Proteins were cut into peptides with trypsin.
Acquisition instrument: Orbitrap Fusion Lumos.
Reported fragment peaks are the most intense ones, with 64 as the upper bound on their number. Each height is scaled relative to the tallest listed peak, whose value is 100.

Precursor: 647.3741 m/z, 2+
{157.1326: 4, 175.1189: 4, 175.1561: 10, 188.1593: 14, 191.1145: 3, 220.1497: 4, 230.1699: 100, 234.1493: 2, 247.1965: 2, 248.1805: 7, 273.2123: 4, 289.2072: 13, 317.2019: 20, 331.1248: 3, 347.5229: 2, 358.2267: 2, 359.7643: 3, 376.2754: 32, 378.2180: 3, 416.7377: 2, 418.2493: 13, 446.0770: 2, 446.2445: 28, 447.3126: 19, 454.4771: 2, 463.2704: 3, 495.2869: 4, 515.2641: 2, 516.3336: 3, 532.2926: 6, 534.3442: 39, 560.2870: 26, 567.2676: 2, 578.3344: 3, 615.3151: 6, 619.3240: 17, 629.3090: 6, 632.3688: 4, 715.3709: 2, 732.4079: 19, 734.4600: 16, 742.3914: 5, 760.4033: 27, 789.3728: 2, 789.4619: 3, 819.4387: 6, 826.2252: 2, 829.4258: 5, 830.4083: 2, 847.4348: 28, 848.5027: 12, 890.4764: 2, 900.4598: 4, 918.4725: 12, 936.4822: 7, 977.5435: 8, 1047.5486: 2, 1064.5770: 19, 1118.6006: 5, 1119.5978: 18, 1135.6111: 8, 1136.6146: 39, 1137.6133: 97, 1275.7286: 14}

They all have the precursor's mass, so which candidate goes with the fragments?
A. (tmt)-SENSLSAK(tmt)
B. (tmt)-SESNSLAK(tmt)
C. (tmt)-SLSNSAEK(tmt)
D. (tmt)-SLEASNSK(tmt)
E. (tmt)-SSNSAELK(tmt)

Final answer: A, (tmt)-SENSLSAK(tmt). Count of matched b and y ions: 12 for A, 8 for B, 4 for C, 4 for D and 4 for E.

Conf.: 99%
Ions assigned: 230.1699: tag ion; 289.2072: a1; 317.2019: b1; 331.1248: ENS internal; 376.2754: y1; 418.2493: a2; 446.2445: b2; 447.3126: y2; 516.3336: y3-H2O; 532.2926: a3; 534.3442: y3; 560.2870: b3; 629.3090: b4-H2O; 732.4079: a5; 734.4600: y5; 742.3914: b5-H2O; 760.4033: b5; 819.4387: a6; 829.4258: b6-H2O; 830.4083: b6-NH3; 847.4348: b6; 848.5027: y6; 890.4764: a7; 900.4598: b7-H2O; 918.4725: b7; 977.5435: y7